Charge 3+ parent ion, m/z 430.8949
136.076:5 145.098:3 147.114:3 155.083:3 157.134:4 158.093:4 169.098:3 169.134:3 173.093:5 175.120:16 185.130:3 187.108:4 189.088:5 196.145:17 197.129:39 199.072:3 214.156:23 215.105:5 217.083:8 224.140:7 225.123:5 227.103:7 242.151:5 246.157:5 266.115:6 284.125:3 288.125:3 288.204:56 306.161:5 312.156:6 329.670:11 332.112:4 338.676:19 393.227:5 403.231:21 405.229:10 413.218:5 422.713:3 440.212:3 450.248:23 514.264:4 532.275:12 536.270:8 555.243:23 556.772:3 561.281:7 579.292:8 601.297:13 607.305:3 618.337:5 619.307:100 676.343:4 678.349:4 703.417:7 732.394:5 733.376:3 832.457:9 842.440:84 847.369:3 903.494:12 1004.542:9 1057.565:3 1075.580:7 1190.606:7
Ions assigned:
- a(2), 214.16
- y(1), 175.12
- y(3), 405.23
- y(4), 536.27
- b(2)-H2O, 224.14
- b(2)-NH3, 225.12
- y(2), 306.16
- b(2), 242.15
- y(1)-NH3, 158.09
Likeliest peptide: QLKEQQMVMR
P(correct): 0.90
Formula: C53H95N17O16S2 | Matched intensity: 12% | Bond coverage: 5 of 9 | Neutral mass: 1289.663 Da

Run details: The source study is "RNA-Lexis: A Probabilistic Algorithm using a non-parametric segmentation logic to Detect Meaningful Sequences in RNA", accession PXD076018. The analysed material came from Homo sapiens. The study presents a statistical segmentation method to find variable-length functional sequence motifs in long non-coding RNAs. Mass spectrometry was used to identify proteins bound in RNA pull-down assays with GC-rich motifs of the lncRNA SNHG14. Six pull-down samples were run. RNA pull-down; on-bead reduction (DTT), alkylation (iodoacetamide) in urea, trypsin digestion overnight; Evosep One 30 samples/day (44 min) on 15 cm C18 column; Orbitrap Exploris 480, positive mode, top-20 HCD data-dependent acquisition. Digestion enzyme: trypsin. Run on Orbitrap Exploris 480. Note that fragments of known charge are reported as if singly charged.